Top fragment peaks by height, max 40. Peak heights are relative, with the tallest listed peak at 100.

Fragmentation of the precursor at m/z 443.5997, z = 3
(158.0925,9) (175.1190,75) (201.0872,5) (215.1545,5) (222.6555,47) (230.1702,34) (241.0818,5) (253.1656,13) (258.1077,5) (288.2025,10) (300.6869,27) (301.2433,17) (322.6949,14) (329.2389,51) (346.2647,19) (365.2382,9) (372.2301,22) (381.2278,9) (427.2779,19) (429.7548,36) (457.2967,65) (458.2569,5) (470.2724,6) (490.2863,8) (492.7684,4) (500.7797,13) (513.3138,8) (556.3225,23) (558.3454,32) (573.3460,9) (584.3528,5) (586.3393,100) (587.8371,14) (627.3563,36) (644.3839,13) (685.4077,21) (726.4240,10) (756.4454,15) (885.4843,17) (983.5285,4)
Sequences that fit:
- (tmt)-VQEVAELRR, very strong, 99%
Molecular formula: C54[13C]4H102N17[15N]O17 | Calculated monoisotopic mass: 1327.7775 Da | Mass error: -0.2 ppm | Explained intensity: 79% | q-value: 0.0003 | Residues the ladder does not order: L7-R8
What each peak is: 175.12 -> y1, 222.66 -> y3²⁺, 573.35 -> y4, 644.38 -> y5, 322.69 -> y5²⁺, 372.23 -> y6²⁺, 500.78 -> y8²⁺, 329.24 -> b1, 457.30 -> b2, 586.34 -> b3, 685.41 -> b4, 756.45 -> b5, 885.48 -> b6, 158.09 -> y1-NH3, 427.28 -> y3-NH3, 556.32 -> y4-NH3, 627.36 -> y5-NH3, 726.42 -> y6-NH3, 983.53 -> y8-NH3, 301.24 -> a1, 558.35 -> a3, 201.09 -> int. AE, 258.11 -> int. QE, 470.27 -> int. AELR, 230.17 -> whole tag

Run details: Species of origin: Homo sapiens. Recorded for this sample: material: lung tissue; clinical group: never-smoker lung adenocarcinoma without EGFR or ALK alteration; extract: tryptic peptides, high-pH reversed-phase fraction, global proteome; fraction: 8. Digestion protease: trypsin. MS2 spectra: HCD, acquired on Q Exactive.